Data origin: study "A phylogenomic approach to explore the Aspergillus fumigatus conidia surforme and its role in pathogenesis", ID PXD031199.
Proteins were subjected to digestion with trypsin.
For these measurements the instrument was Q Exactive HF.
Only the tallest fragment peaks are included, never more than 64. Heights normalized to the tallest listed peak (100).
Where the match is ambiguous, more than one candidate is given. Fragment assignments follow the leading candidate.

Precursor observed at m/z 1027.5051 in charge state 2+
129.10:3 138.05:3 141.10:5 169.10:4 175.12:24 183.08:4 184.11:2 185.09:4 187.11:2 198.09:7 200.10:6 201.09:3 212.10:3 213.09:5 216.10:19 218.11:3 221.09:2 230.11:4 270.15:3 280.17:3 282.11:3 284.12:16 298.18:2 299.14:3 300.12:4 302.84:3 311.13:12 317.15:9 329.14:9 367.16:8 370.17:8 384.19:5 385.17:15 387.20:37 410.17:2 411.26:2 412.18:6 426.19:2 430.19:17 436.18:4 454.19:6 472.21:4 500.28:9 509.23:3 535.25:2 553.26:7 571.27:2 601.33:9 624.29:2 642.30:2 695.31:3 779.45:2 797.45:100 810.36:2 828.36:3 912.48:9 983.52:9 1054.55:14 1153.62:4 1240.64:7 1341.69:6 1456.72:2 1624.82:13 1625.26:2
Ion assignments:
| m/z | ion |
|---|---|
| 141.10 | int. PA-CO |
| 169.10 | int. PA |
| 175.12 | y1 |
| 183.08 | b2-H2O |
| 185.09 | int. DP-CO |
| 187.11 | int. SV |
| 198.09 | int. SQ-H2O |
| 201.09 | b2 |
| 212.10 | int. QT-H2O |
| 213.09 | int. DP |
| 216.10 | int. SQ |
| 230.11 | int. QT |
| 270.15 | int. TPA |
| 280.17 | int. PVT-H2O |
| 284.12 | int. PAD |
| 298.18 | int. PVT |
| 299.14 | int. SQT-H2O |
| 311.13 | b3-H2O |
| 317.15 | int. SQT |
| 329.14 | b3 |
| 370.17 | y3-NH3 |
| 385.17 | int. TPAD |
| 387.20 | y3 |
| 411.26 | int. PVTL |
| 412.18 | b4-H2O |
| 430.19 | b4 |
| 500.28 | y4 |
| 509.23 | b5-H2O |
| 601.33 | y5 |
| 779.45 | y7-H2O |
| 797.45 | y7 |
| 912.48 | y8 |
| 983.52 | y9 |
| 1054.55 | y10 |
| 1153.62 | y11 |
| 1341.69 | y13 |
| 1456.72 | y14 |
| 1624.82 | y16 |
Proposed peptide: (ac)-ASQTPADTSVAADPVTLPDR, 0.99
PTMs: acetylation on the N-terminus; Formula: C86H140N24O34; Error: -0.4 ppm; Intensity explained: 81%; Cleavages seen: 14 of 19; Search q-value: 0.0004